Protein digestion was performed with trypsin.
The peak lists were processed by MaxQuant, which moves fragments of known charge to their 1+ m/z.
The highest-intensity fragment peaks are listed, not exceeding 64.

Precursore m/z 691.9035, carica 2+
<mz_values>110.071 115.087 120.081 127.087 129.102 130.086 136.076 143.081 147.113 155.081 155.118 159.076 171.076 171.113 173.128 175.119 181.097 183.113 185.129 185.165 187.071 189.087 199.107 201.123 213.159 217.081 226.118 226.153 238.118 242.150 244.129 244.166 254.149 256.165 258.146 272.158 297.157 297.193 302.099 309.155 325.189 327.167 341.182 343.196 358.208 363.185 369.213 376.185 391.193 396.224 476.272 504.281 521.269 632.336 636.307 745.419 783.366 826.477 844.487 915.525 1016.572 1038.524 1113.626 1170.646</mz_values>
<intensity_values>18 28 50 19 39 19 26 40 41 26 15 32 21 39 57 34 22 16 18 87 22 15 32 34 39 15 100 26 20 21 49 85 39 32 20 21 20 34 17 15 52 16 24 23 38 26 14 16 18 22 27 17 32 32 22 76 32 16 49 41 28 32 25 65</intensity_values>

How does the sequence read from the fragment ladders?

The precursor has m/z 691.9035 and charge 2+, which gives a neutral mass of 1381.792 Da.

y ladder (C-terminus first), start = water + proton (19.018):
y1 175.119: +156.101 = R
y3 391.193: +216.074 = perhaps D + T, or E + S (order unknown)
y4 504.281: +113.088 = L/I
y5 632.336: +128.055 = Q
y6 745.419: +113.083 = L/I
y7 844.487: +99.068 = V
y8 915.525: +71.038 = A
y9 1016.572: +101.047 = T
y10 1113.626: +97.054 = P
y11 1170.646: +57.020 = G
Going from the last y ion to the whole peptide (MH+): 212.15 = perhaps L/I + V (order unknown)

Together the steps give [212.15]GPTAVLQL[216.074]R, with each open stretch written as its mass. I and L are not distinguished.

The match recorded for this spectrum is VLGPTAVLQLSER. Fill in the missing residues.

212.15: VL, 212.152 by calculation
216.074: SE, 216.075 by calculation
Calculated mass 1381.793 Da; observed 1381.792 Da.

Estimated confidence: 99%
Assignments: {"y1": 175.119, "a2": 185.165, "b2": 213.159, "TAV-H2O internal": 254.149, "TAV internal": 272.158, "GPTA internal": 327.167, "LGPT internal": 369.213, "y3": 391.193, "y4": 504.281, "y5": 632.336, "y6": 745.419, "y7-H2O": 826.477, "y7": 844.487, "y8": 915.525, "y9": 1016.572, "y10": 1113.626, "y11": 1170.646}